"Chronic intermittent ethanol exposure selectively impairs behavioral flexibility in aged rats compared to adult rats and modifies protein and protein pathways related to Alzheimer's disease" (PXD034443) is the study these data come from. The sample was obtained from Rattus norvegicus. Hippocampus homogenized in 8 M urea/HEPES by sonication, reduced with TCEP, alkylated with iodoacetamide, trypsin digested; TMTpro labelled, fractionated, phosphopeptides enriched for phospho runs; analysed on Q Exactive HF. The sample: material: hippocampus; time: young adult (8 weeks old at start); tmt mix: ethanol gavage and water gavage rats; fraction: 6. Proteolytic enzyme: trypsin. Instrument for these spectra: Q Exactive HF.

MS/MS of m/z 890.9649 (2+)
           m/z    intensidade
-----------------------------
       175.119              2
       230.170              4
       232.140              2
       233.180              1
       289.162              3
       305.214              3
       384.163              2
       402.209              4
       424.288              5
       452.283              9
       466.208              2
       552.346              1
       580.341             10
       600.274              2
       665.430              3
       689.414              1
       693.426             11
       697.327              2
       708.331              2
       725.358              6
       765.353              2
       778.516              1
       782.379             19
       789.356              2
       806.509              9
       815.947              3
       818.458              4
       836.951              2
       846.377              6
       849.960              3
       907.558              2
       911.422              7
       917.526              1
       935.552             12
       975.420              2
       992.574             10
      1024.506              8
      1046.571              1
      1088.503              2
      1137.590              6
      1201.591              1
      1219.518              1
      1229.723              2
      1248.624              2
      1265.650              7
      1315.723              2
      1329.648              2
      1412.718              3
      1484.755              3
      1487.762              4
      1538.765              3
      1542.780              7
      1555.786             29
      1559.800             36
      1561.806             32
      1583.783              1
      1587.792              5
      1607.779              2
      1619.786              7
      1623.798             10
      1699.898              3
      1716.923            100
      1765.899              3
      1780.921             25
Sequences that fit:
1. (tmtpro)-FQLLEGPPESM(ox)GR [high]
Mods: a TMTpro tag on the N-terminus and oxidation on M11; Matched intensity: 39%; Source protein: Rab GDP dissociation inhibitor alpha (Gdi1, P50398); Measured neutral mass: 1779.915 Da; Stretches of unproven order: P7-E9, S10-M11
Peaks accounted for: 1780.92 -> prec | 782.38 -> y8-CH4SO | 935.55 -> b5 | 693.43 -> b3 | 580.34 -> b2 | 992.57 -> b6 | 806.51 -> b4 | 452.28 -> b1 | 1024.51 -> y10-CH4SO | 911.42 -> y9-CH4SO | 1265.65 -> y12-CH4SO | 1137.59 -> y11-CH4SO | 846.38 -> y8 | 725.36 -> y7-CH4SO | 424.29 -> a1 | 402.21 -> y4-CH4SO | 305.21 -> tag ion | 665.43 -> a3 | 175.12 -> y1 | 907.56 -> a5 | 789.36 -> y7 | 975.42 -> y9 | 1088.50 -> y10 | 232.14 -> y2 | 466.21 -> y4 | 1315.72 -> b9 | 1329.65 -> y12 | 552.35 -> a2 | 778.52 -> a4 | 1201.59 -> y11